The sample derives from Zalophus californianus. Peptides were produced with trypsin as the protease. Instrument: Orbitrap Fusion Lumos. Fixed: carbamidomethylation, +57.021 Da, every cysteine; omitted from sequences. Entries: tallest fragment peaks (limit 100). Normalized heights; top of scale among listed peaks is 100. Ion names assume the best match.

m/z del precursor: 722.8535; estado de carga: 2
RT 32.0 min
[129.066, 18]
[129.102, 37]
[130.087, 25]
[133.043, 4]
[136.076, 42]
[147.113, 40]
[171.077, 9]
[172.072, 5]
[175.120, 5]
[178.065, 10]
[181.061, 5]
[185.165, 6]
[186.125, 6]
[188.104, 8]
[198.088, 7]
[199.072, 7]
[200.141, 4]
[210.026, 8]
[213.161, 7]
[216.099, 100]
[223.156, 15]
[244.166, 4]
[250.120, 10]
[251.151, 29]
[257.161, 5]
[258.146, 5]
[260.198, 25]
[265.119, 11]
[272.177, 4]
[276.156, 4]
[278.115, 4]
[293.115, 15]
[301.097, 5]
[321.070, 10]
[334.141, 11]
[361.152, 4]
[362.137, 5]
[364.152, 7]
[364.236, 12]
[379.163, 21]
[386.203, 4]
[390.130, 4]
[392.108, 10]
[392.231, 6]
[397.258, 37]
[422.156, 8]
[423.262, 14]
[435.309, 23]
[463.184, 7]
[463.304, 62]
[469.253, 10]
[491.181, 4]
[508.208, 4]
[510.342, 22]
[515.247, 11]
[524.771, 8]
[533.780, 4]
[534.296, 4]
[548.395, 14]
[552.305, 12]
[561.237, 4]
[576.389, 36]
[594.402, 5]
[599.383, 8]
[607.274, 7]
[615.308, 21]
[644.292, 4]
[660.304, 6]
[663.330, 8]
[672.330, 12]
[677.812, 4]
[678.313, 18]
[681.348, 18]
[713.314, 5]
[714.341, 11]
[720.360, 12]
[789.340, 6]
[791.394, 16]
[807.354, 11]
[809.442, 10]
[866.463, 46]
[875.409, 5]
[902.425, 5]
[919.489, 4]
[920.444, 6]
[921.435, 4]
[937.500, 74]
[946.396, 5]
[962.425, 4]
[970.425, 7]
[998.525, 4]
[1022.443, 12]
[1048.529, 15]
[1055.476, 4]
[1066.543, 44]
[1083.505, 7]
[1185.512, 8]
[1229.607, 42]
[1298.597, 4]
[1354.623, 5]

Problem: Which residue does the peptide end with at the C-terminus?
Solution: K, lysine.

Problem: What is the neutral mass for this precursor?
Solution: It comes to 1443.692 Da, via (m/z − 1.00728) × 2.

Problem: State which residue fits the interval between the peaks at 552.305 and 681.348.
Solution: The residue mass of glutamate (E) is 129.043, which matches the gap of 129.043.

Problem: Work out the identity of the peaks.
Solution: 147.113 is y1 | 260.198 is y2 | 423.262 is y3 | 552.305 is y4 | 681.348 is y5 | 809.442 is y6 | 866.463 is y7 | 937.500 is y8 | 469.253 is y8(2+) | 1066.543 is y9 | 533.780 is y9(2+) | 1229.607 is y10 | 615.308 is y10(2+) | 672.330 is y11(2+) | 216.099 is b2 | 379.163 is b3 | 508.208 is b4 | 1022.443 is b9 | 1185.512 is b10 | 1298.597 is b11 | 129.102 is y1-H2O | 130.087 is y1-NH3 | 534.296 is y4-H2O | 663.330 is y5-H2O | 919.489 is y8-H2O | 1048.529 is y9-H2O | 524.771 is y9-H2O(2+) | 198.088 is b2-H2O | 199.072 is b2-NH3 | 361.152 is b3-H2O | 362.137 is b3-NH3 | 491.181 is b4-NH3 | 561.237 is b5-H2O | 188.104 is a2 | 714.341 is precursor-NH3(2+) | 129.066 is int AG | 186.125 is int GK | 250.120 is int NY-CO | 257.161 is int AGK | 258.146 is int KE | 265.119 is int YE-CO | 278.115 is int NY | 293.115 is int YE | 364.152 is int YEA | 386.203 is int EAGK | 422.156 is int EEY | 136.076 is imm Y

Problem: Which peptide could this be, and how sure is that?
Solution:
1) TNYEAGKEEYLK	99%